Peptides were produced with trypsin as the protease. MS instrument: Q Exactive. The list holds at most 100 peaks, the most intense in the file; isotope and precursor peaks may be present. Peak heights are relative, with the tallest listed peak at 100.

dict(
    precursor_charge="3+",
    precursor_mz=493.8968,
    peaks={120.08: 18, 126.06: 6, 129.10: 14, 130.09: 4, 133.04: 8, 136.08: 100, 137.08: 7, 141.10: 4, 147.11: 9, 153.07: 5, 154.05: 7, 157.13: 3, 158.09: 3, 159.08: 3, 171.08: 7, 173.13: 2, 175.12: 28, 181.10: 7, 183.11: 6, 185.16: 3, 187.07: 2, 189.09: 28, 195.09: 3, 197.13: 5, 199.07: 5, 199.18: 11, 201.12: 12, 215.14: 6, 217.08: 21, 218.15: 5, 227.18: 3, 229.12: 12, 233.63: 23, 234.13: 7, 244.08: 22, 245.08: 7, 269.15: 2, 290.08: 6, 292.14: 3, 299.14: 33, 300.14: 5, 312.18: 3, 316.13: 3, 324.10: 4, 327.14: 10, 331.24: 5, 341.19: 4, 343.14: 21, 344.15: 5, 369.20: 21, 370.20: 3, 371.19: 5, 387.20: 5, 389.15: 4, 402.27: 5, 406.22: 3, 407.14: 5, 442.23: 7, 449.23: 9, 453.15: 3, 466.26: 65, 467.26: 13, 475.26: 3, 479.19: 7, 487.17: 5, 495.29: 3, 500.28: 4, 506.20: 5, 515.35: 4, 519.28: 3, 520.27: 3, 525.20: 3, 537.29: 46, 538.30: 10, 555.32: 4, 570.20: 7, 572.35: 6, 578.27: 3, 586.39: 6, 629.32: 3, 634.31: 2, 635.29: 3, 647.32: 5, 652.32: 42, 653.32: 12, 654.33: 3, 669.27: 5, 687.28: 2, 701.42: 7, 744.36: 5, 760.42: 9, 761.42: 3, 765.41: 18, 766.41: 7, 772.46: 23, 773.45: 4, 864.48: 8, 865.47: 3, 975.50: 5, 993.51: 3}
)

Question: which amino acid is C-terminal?
The residue is arginine (R).

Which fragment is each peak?
175.12 → y1 +R
312.18 → y2 +H
369.20 → y3 +G
466.26 → y4 +P
233.63 → y4++
537.29 → y5 +A
269.15 → y5++
652.32 → y6 +D
765.41 → y7 +I
864.48 → y8 +V
993.51 → y9 +T(fo)
327.14 → b2 +YY
487.17 → b3 +C(cam)
158.09 → y1-NH3
449.23 → y4-NH3
520.27 → y5-NH3
634.31 → y6-H2O
635.29 → y6-NH3
975.50 → y9-H2O
299.14 → a2
159.08 → internal-DA-CO
187.07 → internal-DA
195.09 → internal-GH
201.12 → internal-T(fo)V-CO
229.12 → internal-T(fo)V
290.08 → internal-C(cam)T(fo)
292.14 → internal-PGH
324.10 → internal-YC(cam)
453.15 → internal-YC(cam)T(fo)
133.04 → immonium C(cam)
136.08 → immonium Y
137.08 → immonium Y 13C
234.13 → y4++ 13C
300.14 → a2 13C
370.20 → y3 13C
467.26 → y4 13C
538.30 → y5 13C
653.32 → y6 13C
654.33 → y6 13C2
766.41 → y7 13C

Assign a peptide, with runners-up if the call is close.
YYC(cam)T(fo)VIDAPGHR, probability 0.85; or something unlisted, probability 0.15

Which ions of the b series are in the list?
b2 and b3.

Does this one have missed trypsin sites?
No missed sites.

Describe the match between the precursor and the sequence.
Expected m/z 493.8944; deviation +4.9 ppm.